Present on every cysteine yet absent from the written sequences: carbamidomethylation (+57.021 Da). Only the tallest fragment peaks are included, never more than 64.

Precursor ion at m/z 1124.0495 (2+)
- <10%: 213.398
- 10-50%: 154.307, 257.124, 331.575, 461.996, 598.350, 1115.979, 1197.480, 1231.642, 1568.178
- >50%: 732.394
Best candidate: AANAQNLDM[Oxidation]ALSDLAPSAATASK (0.60); none of these (0.40)
Fragment annotation: b3 257.124; y8 732.394; y13 1231.642

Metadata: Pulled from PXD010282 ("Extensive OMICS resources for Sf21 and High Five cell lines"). Organisms in this study: Spodoptera frugiperda and Trichoplusia ni. Conditions of this sample: strain: High Five; material: cells; extract: tryptic peptides, high pH reversed-phase prefractionated; method: MaxQuant Andromeda peak list, HCD FTMS. The proteins had been digested by trypsin. Where isotope peaks gave a fragment's charge, it was converted to its singly charged m/z.